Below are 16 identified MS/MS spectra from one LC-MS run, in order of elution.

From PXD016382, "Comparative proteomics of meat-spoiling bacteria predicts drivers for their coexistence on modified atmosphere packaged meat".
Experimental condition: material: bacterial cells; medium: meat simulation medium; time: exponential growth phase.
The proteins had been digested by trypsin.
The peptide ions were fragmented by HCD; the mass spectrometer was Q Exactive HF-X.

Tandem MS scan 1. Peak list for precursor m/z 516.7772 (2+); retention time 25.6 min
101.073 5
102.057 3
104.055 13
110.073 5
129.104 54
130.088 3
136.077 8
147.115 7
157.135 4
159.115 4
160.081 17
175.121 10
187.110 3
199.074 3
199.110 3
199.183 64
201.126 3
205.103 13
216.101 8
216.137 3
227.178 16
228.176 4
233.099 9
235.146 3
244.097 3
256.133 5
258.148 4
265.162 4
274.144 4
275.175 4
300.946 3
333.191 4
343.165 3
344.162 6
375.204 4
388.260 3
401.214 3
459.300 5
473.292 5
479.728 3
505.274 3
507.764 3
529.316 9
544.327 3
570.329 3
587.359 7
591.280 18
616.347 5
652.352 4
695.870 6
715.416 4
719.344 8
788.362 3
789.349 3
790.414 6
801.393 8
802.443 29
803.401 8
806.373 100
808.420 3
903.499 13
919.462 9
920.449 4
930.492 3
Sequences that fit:
1. IISQSEAER (confidence 0.99)
PTMs: none; Calculated monoisotopic mass: 1031.5247 Da
Matched peaks: 101.073 (imm. Q), 102.057 (imm. E), 175.121 (y1), 199.183 (a2), 201.126 (internal IS), 216.101 (internal SQ), 227.178 (b2), 375.204 (y3), 591.280 (y5), 719.344 (y6), 788.362 (y7-H2O), 789.349 (y7-NH3), 806.373 (y7), 919.462 (y8)

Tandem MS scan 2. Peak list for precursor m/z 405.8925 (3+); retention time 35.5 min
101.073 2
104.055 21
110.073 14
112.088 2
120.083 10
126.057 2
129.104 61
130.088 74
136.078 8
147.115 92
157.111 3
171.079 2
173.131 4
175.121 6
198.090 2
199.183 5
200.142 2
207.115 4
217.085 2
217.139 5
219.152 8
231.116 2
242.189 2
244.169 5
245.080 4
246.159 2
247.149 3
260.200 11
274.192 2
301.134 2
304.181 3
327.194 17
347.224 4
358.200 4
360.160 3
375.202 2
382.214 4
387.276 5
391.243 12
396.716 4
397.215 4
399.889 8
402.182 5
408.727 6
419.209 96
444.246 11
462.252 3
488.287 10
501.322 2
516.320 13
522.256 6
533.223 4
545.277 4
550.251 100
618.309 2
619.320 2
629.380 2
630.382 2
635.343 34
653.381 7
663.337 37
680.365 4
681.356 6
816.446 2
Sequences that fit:
1. QSIAYHEIVR (confidence 0.90)
PTMs: none; Calculated monoisotopic mass: 1214.6408 Da; From protein: Holliday junction resolvase RecU (recU, A0AB35FYM4)
Matched peaks: 101.073 (a1), 110.073 (imm. H), 112.088 (imm. R-NH3), 136.078 (imm. Y), 157.111 (y1-H2O), 175.121 (y1), 198.090 (b2-H2O), 274.192 (y2), 327.194 (y5++), 382.214 (b4-H2O), 387.276 (y3), 399.889 (parent-H2O+++), 408.727 (y6++), 444.246 (y7++), 516.320 (y4), 545.277 (b5-H2O), 653.381 (y5), 816.446 (y6)

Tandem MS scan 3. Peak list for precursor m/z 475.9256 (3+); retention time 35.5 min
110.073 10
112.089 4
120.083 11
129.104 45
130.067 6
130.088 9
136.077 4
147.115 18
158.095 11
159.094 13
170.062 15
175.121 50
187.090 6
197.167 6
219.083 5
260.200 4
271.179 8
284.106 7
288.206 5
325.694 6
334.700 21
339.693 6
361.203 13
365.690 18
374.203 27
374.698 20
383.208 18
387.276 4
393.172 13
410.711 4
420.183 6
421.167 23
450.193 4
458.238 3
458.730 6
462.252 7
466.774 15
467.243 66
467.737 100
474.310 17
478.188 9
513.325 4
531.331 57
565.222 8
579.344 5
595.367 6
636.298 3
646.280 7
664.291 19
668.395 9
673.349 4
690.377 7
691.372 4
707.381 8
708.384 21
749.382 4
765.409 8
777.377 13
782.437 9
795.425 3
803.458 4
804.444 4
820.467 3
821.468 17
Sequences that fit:
1. M[Oxidation]ATPTIAEPHTLK (confidence 0.90)
PTMs: oxidation on M1; Calculated monoisotopic mass: 1424.7334 Da
Matched peaks: 110.073 (imm. H), 129.104 (y1-H2O), 130.088 (y1-NH3), 147.115 (y1), 219.083 (b2), 260.200 (y2), 595.367 (y5), 707.381 (y6-NH3)

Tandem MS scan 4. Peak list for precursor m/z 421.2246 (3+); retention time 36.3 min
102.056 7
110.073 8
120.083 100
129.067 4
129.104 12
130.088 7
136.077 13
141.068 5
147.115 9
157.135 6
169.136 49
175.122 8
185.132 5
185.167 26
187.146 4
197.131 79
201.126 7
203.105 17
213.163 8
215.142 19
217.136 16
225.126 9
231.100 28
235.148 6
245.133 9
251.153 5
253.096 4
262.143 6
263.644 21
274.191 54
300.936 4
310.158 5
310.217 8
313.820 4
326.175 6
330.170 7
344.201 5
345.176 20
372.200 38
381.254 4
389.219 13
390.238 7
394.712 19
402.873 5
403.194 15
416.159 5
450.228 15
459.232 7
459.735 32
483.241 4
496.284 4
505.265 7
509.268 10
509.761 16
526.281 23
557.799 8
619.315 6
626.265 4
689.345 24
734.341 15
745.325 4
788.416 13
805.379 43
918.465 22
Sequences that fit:
1. FPVIADNDKDK (confidence 0.99)
PTMs: none; Calculated monoisotopic mass: 1260.6350 Da
Matched peaks: 120.083 (imm. F), 129.104 (y1-H2O), 130.088 (y1-NH3), 147.115 (y1), 217.136 (a2), 245.133 (b2), 262.143 (y2), 310.158 (y5++), 310.217 (internal PVI), 344.201 (b3), 372.200 (y10+++), 381.254 (internal PVIA), 390.238 (y3), 403.194 (y7++), 459.735 (y8++), 496.284 (internal PVIAD), 505.265 (y4), 509.268 (y9++), 557.799 (y10++), 619.315 (y5), 734.341 (y6), 805.379 (y7), 918.465 (y8)
Another precursor seems to contribute: ELTEVYHDVR, 3+, precursor 420.88. Ions: 175.122 (y1), 274.191 (y2), 389.219 (y3), 526.281 (y4), 689.345 (y5), 788.416 (y6)

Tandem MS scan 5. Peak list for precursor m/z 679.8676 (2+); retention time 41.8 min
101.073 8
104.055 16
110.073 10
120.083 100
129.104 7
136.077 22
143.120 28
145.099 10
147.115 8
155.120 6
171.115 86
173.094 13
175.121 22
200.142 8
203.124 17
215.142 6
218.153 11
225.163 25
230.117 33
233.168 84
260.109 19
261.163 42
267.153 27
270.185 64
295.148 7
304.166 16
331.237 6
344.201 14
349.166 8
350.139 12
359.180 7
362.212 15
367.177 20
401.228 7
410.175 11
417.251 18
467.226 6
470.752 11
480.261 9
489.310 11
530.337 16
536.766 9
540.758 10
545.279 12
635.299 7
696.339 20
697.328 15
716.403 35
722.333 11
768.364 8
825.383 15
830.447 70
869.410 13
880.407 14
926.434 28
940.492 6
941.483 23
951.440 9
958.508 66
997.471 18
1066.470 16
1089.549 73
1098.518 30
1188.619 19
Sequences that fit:
1. VAVMQNGEIIER (confidence 0.99)
PTMs: none; Calculated monoisotopic mass: 1357.7024 Da
Matched peaks: 101.073 (imm. Q), 104.055 (imm. M), 143.120 (a2), 171.115 (b2), 175.121 (y1), 260.109 (internal MQ), 270.185 (b3), 304.166 (y2), 359.180 (internal VMQ), 401.228 (b4), 417.251 (y3), 470.752 (y8-H2O++), 530.337 (y4), 536.766 (y9-NH3++), 545.279 (y9++), 716.403 (y6), 830.447 (y7), 940.492 (y8-H2O), 941.483 (y8-NH3), 958.508 (y8), 1089.549 (y9), 1188.619 (y10)
Another precursor seems to contribute: FFDAGTSGGMSGAR, 2+, precursor 680.80. Ions: 295.148 (b2), 410.175 (b3), 635.299 (y7), 722.333 (y8), 880.407 (y10), 951.440 (y11), 1066.470 (y12)

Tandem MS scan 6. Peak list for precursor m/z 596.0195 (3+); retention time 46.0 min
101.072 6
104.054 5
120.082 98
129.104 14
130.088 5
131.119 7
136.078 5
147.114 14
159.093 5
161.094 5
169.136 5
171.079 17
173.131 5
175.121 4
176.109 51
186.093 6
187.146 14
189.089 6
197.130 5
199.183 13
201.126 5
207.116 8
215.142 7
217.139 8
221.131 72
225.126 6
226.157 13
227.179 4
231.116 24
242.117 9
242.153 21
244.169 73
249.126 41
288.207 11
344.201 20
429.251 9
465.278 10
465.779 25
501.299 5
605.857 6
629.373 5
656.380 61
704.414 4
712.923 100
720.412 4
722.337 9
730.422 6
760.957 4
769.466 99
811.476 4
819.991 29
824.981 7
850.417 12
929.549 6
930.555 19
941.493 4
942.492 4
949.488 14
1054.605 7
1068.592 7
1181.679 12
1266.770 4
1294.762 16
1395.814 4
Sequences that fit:
1. FTIITRPQVTSIGQPK (confidence 0.99)
PTMs: none; Calculated monoisotopic mass: 1785.0149 Da
Matched peaks: 101.072 (imm. Q), 120.082 (imm. F), 129.104 (y1-H2O), 130.088 (y1-NH3), 147.114 (y1), 161.094 (internal TS-CO), 171.079 (internal TS-H2O), 173.131 (internal VT-CO), 187.146 (internal TI-CO), 189.089 (internal TS), 197.130 (internal TI-H2O), 199.183 (internal II-CO), 201.126 (internal VT), 215.142 (internal TI), 221.131 (a2), 226.157 (y2-H2O), 227.179 (internal II), 231.116 (b2-H2O), 244.169 (y2), 249.126 (b2), 344.201 (b3-H2O), 429.251 (y4), 605.857 (y11++), 629.373 (y6), 656.380 (y12++), 704.414 (y13-NH3++), 712.923 (y13++), 730.422 (y7), 760.957 (y14-NH3++), 769.466 (y14++), 811.476 (y8-H2O), 819.991 (y15++), 1054.605 (y10)

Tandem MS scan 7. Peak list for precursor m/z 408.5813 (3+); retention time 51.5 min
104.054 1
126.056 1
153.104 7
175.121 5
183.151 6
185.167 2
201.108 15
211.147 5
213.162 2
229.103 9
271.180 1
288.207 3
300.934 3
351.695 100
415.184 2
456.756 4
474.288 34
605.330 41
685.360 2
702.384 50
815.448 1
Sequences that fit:
1. LVVPGFIDVHK (confidence 0.90)
PTMs: none; Calculated monoisotopic mass: 1222.7074 Da; From protein: N-acetylglucosamine-6-phosphate deacetylase (nagA, A0AB35G2M3)
Matched peaks: 185.167 (a2), 213.162 (b2), 456.756 (y8++), 815.448 (y7)

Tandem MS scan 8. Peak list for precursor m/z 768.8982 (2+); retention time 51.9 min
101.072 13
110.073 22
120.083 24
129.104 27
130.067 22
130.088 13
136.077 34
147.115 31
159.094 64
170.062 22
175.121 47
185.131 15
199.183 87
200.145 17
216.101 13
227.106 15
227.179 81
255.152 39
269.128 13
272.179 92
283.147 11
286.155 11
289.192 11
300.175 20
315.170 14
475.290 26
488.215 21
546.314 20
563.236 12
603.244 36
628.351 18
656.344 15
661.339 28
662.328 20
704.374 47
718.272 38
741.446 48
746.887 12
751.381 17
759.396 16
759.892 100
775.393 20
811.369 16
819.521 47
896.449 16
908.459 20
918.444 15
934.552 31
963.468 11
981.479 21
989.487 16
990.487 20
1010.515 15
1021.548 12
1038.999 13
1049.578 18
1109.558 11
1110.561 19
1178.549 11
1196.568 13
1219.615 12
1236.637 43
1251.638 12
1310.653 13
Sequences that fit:
1. ERSDDDFLTVIAR (confidence 0.99)
PTMs: none; Calculated monoisotopic mass: 1535.7580 Da
Matched peaks: 120.083 (imm. F), 175.121 (y1), 269.128 (b2-NH3), 286.155 (b2), 488.215 (b4), 603.244 (b5), 704.374 (y12++), 718.272 (b6), 759.892 (parent-H2O++), 819.521 (y7), 934.552 (y8), 1049.578 (y9), 1178.549 (b10), 1251.638 (y11)

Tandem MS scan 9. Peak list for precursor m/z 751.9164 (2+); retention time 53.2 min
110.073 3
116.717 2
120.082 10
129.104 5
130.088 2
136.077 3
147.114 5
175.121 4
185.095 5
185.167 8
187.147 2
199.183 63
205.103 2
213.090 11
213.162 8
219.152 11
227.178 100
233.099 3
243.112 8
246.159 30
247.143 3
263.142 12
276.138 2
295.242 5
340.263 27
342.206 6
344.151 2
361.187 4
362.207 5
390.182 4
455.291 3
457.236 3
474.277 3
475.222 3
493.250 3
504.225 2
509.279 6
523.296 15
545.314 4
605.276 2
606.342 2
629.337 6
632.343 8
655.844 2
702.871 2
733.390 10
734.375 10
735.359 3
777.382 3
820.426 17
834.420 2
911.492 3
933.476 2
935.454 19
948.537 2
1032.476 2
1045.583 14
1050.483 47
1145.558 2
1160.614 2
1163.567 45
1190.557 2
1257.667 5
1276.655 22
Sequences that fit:
1. ILILDDSTSALDAR (confidence 0.99)
PTMs: none; Calculated monoisotopic mass: 1501.7988 Da
Matched peaks: 175.121 (y1), 199.183 (a2), 227.178 (b2), 246.159 (y2), 340.263 (b3), 342.206 (internal ILD), 344.151 (internal LDD), 361.187 (y3), 455.291 (internal LILD), 457.236 (internal ILDD), 474.277 (y4), 545.314 (y5), 632.343 (y6), 733.390 (y7), 820.426 (y8), 935.454 (y9), 1032.476 (y10-H2O), 1050.483 (y10), 1145.558 (y11-H2O), 1163.567 (y11), 1257.667 (b12), 1276.655 (y12)

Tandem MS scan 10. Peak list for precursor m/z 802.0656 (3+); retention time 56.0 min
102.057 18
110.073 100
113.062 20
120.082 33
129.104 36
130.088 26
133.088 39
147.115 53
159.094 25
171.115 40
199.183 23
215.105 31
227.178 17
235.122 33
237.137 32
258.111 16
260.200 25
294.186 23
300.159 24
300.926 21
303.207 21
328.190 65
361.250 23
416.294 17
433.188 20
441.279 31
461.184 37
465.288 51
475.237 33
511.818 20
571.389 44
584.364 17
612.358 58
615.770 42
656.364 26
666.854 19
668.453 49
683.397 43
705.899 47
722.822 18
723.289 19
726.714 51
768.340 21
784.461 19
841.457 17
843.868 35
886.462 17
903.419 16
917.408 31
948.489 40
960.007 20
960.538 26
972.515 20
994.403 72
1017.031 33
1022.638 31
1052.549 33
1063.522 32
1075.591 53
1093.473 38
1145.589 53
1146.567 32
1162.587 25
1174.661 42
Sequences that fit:
1. [Gln->pyro-Glu]-QDPHFDGVDVHVDQNFPLTIK (confidence 0.99)
PTMs: cyclisation to pyroglutamate on the N-terminus; Calculated monoisotopic mass: 2403.1495 Da; From protein: 23S rRNA (Uracil(1939)-C(5))-methyltransferase RlmD (rlmD, A0AB35G1U5)
Matched peaks: 110.073 (imm. H), 120.082 (imm. F), 129.104 (y1-H2O), 130.088 (y1-NH3), 147.115 (y1), 260.200 (y2), 361.250 (y3), 433.188 (a4), 461.184 (b4), 571.389 (y5), 615.770 (b11++), 656.364 (y11++), 705.899 (y12++), 722.822 (b13++), 723.289 (b6), 726.714 (y19+++), 841.457 (y15++), 843.868 (b15++), 917.408 (b16++), 972.515 (y17++), 994.403 (b9), 1075.591 (y9), 1093.473 (b10), 1174.661 (y10)
Another precursor seems to contribute: DVLLVDPM[Oxidation]LATGGSAK, 2+, precursor 801.94. Ions: 215.105 (b2), 328.190 (b3), 441.279 (b4), 948.489 (y10), 1063.522 (y11), 1162.587 (y12)

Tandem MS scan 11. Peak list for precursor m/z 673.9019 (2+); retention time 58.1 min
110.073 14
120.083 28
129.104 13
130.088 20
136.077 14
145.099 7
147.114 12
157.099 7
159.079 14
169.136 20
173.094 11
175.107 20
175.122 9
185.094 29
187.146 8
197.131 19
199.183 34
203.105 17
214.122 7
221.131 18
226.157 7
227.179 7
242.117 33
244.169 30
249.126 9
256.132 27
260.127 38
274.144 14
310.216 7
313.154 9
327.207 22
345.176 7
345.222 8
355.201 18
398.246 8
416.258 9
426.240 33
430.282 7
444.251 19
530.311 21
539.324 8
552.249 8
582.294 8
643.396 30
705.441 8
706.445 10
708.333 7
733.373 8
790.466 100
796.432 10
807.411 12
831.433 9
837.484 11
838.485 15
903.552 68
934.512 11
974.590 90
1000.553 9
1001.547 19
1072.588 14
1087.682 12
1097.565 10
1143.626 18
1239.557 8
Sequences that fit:
1. TGTIAIFINQIR (confidence 0.99)
PTMs: none; Calculated monoisotopic mass: 1345.7718 Da
Matched peaks: 120.083 (imm. F), 159.079 (b2), 175.122 (y1), 242.117 (b3-H2O), 260.127 (b3), 355.201 (b4-H2O), 416.258 (a5), 426.240 (b5-H2O), 444.251 (b5), 530.311 (y4), 539.324 (b6-H2O), 643.396 (y5), 790.466 (y6), 903.552 (y7), 974.590 (y8), 1087.682 (y9)

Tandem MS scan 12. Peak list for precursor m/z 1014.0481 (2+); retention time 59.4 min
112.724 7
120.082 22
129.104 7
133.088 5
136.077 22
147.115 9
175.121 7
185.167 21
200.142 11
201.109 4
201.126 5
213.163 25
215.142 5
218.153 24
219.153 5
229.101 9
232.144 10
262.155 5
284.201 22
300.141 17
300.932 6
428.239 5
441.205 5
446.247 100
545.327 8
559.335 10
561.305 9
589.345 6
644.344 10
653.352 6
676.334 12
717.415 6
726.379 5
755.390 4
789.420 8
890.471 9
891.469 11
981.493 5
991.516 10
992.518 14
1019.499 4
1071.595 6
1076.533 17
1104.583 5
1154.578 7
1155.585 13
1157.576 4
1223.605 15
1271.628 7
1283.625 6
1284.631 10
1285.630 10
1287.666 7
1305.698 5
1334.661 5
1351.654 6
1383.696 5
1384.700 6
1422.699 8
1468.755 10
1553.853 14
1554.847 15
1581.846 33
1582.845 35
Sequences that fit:
1. AGFIRPVAAGMFSYLPMAK (confidence 0.90)
PTMs: none; Calculated monoisotopic mass: 2026.0532 Da
Matched peaks: 120.082 (imm. F), 129.104 (y1-H2O), 136.077 (imm. Y), 147.115 (y1), 200.142 (y2-H2O), 201.126 (y2-NH3), 218.153 (y2), 300.141 (internal PMA), 428.239 (y4-H2O), 446.247 (y4), 545.327 (b5), 559.335 (y5), 644.344 (b13-H2O++), 653.352 (b13++), 1071.595 (b11), 1305.698 (b13), 1468.755 (b14), 1553.853 (a15), 1554.847 (a15 M+1), 1581.846 (b15), 1582.845 (b15 M+1)
Another precursor seems to contribute: VLAVDPVYHAQNEAFVEYTTLDDALSR, 3+, precursor 1012.85. Ions: 175.121 (y1), 213.163 (b2), 262.155 (y2), 284.201 (b3), 561.305 (y5), 676.334 (y6), 789.420 (y7), 890.471 (y8), 991.516 (y9), 1154.578 (y10), 1283.625 (y11)

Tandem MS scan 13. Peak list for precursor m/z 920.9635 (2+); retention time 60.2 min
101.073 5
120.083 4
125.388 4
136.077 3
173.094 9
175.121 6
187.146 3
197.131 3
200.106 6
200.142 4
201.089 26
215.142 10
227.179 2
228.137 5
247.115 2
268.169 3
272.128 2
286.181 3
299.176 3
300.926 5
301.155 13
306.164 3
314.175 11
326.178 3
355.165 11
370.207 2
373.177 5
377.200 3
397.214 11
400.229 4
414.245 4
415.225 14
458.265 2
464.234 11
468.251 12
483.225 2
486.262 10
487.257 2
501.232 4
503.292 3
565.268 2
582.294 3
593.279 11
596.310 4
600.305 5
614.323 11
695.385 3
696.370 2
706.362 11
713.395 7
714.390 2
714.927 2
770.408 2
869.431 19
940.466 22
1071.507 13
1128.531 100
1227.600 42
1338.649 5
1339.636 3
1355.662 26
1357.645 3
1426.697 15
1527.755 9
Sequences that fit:
1. AEITAQVGMAYIESAMR (confidence 0.99)
PTMs: none; Calculated monoisotopic mass: 1839.8859 Da; From protein: Nitroreductase family protein (KII88_08995, A0AB35G242)
Matched peaks: 101.073 (imm. Q), 136.077 (imm. Y), 173.094 (a2), 175.121 (y1), 187.146 (internal IT-CO), 197.131 (internal IT-H2O), 200.106 (internal AQ), 200.142 (internal QV-CO), 201.089 (b2), 215.142 (internal IT), 228.137 (internal QV), 286.181 (a3), 299.176 (internal AQV), 301.155 (internal TAQ), 306.164 (y2), 314.175 (b3), 377.200 (y3), 397.214 (b4-H2O), 415.225 (b4), 458.265 (a5), 464.234 (y4), 468.251 (b5-H2O), 486.262 (b5), 593.279 (y5), 596.310 (b6-H2O), 614.323 (b6), 695.385 (b7-H2O), 696.370 (b7-NH3), 706.362 (y6), 713.395 (b7), 770.408 (b8), 869.431 (y7), 940.466 (y8), 1071.507 (y9), 1128.531 (y10), 1227.600 (y11), 1355.662 (y12), 1426.697 (y13), 1527.755 (y14)

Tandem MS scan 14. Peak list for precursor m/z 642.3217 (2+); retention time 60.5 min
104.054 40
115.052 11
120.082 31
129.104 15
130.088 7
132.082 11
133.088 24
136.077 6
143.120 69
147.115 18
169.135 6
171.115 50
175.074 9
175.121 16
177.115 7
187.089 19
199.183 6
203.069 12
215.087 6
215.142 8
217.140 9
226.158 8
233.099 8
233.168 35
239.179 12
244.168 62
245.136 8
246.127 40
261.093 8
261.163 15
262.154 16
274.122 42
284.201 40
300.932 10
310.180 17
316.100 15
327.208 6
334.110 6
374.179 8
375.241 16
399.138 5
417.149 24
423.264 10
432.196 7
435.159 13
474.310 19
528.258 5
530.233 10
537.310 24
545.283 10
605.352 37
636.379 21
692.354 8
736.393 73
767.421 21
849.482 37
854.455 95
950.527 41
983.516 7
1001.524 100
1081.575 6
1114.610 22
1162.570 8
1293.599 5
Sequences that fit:
1. DSMTLMMVLSR (confidence 0.99)
PTMs: none; Calculated monoisotopic mass: 1282.6084 Da
Matched peaks: 104.054 (imm. M), 175.074 (a2), 175.121 (y1), 203.069 (b2), 262.154 (y2), 316.100 (b3-H2O), 334.110 (b3), 375.241 (y3), 417.149 (b4-H2O), 435.159 (b4), 474.310 (y4), 530.233 (b5-H2O), 605.352 (y5), 736.393 (y6), 849.482 (y7), 950.527 (y8), 1081.575 (y9)

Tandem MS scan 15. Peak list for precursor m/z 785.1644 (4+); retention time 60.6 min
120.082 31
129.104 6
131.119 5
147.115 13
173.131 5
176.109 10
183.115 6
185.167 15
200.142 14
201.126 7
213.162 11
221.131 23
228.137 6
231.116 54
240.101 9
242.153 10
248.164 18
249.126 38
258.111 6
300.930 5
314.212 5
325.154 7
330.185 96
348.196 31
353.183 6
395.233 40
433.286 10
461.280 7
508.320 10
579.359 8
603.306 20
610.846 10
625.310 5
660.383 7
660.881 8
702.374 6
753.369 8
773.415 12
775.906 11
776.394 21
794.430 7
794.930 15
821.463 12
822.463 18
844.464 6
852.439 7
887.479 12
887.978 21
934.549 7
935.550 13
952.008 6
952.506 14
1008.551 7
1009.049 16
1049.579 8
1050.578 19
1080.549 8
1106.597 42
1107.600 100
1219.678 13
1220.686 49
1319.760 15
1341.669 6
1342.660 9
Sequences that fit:
1. LQSFPSNIIAGIHHFEPSEFIAVPETEK (confidence 0.90)
PTMs: none; Calculated monoisotopic mass: 3136.5870 Da
Matched peaks: 120.082 (imm. F), 129.104 (y1-H2O), 147.115 (y1), 242.153 (b2), 603.306 (y5), 702.374 (y6), 773.415 (y7), 887.479 (b8)
Another precursor seems to contribute: FTVLGDLNQAIFTK, 2+, precursor 783.94. Ions: 248.164 (y2), 249.126 (b2), 348.196 (b3), 395.233 (y3), 461.280 (b4), 508.320 (y4), 579.359 (y5), 821.463 (y7), 934.549 (y8), 1049.579 (y9), 1106.597 (y10), 1219.678 (y11)

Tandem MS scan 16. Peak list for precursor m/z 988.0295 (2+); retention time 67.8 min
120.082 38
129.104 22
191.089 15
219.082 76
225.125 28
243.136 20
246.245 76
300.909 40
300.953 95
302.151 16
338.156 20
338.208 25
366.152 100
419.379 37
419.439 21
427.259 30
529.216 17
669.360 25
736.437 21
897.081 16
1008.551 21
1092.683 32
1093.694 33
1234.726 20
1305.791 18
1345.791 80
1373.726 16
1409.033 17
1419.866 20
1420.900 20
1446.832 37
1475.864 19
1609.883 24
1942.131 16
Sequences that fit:
1. M[Oxidation]AFYTPNYVLDLVTLAK (confidence 0.90)
PTMs: oxidation on M1; Calculated monoisotopic mass: 1974.0172 Da; From protein: Hydroxymethylglutaryl-CoA synthase (KII88_06345, A0AB35G0E6)
Matched peaks: 120.082 (imm. F), 129.104 (y1-H2O), 191.089 (a2), 219.082 (b2), 302.151 (b3-CH4SO), 338.156 (a3), 366.152 (b3), 529.216 (b4), 1345.791 (y12), 1446.832 (y13)